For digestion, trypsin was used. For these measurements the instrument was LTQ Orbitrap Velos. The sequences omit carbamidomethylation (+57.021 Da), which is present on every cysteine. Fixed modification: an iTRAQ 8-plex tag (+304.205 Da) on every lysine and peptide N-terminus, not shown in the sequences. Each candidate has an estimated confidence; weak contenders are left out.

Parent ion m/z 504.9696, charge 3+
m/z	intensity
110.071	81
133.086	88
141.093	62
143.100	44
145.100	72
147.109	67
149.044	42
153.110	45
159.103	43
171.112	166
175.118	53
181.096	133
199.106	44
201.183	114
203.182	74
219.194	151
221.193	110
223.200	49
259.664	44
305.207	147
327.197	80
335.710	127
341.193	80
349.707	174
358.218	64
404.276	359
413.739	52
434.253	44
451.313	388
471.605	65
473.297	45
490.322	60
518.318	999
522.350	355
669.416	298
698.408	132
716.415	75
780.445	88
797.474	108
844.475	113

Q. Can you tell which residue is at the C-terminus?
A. Lysine, K.

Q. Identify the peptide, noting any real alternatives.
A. VNPTQFAK - high

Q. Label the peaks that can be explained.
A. 171.112 [int(PT-CO)]; 181.096 [int(PT-H2O)]; 199.106 [int(PT)]; 305.207 [whole tag]; 404.276 [b1]; 451.313 [y1]; 490.322 [a2]; 518.318 [b2]; 522.350 [y2]; 669.416 [y3]; 698.408 [b4-H2O]; 716.415 [b4]; 780.445 [y4-NH3]; 797.474 [y4]; 844.475 [b5]

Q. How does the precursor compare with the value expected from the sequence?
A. Theoretical m/z 504.9713; mass error -3.4 ppm.

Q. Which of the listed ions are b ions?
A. b1, b2, b4 and b5.

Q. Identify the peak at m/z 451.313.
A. For m/z 451.313, the assignment is y1: the last residue (K), charge 1+.